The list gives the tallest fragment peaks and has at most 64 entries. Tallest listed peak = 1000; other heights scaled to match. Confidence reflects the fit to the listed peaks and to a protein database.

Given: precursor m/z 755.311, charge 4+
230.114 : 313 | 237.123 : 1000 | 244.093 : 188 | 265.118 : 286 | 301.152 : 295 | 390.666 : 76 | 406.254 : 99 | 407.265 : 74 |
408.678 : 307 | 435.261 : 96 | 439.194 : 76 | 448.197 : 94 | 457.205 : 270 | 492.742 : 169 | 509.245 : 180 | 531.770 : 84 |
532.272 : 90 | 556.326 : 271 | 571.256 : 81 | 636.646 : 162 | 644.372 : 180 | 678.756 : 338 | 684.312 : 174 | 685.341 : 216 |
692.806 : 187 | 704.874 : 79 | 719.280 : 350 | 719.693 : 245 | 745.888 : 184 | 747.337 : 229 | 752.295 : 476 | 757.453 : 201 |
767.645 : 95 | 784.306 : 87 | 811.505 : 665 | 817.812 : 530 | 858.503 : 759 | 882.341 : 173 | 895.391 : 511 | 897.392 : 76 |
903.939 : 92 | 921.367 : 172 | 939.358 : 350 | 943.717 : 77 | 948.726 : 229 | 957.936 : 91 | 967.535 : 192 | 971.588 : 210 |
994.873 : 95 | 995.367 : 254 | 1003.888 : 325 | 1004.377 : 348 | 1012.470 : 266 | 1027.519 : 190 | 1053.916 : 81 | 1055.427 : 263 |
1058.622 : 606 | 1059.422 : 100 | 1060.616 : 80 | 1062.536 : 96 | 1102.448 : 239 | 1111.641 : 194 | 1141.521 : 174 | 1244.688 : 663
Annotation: y4 509.245 | y6 784.306 | y7 921.367 | y10^2 678.756 | y11^2 752.295 | y12^2 817.812 | y13^2 882.341 | y14^2 939.358 | y15^2 1003.888 | b8^2 408.678 | b9^2 457.205 | b10 1012.470 | b11 1141.521 | b11^2 571.256 | b13^2 692.806 | b24^3 948.726 | y15-18^2 994.873 | y15-17^2 995.367 | b3-18 244.093 | b5-18^2 265.118 | b9-18 895.391 | b9-18^2 448.197
Possible peptides:
1. SSSERDGPPVENEMFFC(cam)QHC(cam)DYGNR [99%]
Chemical formula: C124H180N38O45S3
Calculated monoisotopic mass: 3017.2127 Da
Intensity explained: 36%
Backbone bonds with an ion: 12 of 24
Source protein: Zinc finger protein 462 (ZNF462, Q96JM2)
Species: Homo sapiens
Measured neutral mass: 3017.215 Da
Order not shown by the fragments: S1-P8, F16-Q18, C20-D21, Y22-N24

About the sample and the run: Taxonomy: Homo sapiens. Recorded for this sample: strain: U2OS; treatment: hydroxyurea; time: 2 h; extract: His10-SUMO-2 conjugate purification (denaturing). Proteins were subjected to digestion with trypsin. Dissociation method: HCD.